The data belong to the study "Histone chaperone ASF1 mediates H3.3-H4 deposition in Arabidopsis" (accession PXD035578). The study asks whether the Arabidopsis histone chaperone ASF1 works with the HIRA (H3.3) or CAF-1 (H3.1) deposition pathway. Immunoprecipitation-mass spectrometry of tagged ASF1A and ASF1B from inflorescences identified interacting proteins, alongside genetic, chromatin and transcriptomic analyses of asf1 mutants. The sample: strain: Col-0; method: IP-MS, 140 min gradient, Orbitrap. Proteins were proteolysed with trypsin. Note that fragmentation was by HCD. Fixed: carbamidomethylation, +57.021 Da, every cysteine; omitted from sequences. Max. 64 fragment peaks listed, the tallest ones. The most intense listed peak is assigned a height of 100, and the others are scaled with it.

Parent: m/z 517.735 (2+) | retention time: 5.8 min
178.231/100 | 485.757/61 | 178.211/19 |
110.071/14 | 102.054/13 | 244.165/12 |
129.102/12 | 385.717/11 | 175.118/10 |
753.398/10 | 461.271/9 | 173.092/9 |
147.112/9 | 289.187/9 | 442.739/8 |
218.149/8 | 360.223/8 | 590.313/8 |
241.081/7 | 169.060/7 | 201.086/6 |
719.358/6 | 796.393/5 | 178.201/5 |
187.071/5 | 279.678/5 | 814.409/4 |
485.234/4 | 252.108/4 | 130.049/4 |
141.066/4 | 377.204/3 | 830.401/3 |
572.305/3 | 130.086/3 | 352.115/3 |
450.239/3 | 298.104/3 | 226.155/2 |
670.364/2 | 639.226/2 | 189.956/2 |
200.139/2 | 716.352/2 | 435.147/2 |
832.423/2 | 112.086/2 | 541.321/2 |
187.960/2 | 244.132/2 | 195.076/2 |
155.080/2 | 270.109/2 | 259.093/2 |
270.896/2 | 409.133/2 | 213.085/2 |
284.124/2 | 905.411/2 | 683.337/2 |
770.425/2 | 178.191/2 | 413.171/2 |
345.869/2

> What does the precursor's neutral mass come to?
The m/z less the proton mass (1.00728), all multiplied by 2, is 1033.455 Da.

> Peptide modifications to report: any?
None.

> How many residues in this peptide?
Length: 10 residues.

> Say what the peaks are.
y1 147.112; y2 218.149; y3 289.187; y4 360.223; y5 461.271; y6 590.313; y7 719.358; y9 905.411; b2 187.071; y1-H2O 129.102; y1-NH3 130.086; y2-H2O 200.139; y6-H2O 572.305; b2-H2O 169.060; b3-H2O 298.104; a1 102.054

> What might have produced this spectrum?
1) EGEEETAAAK | near certain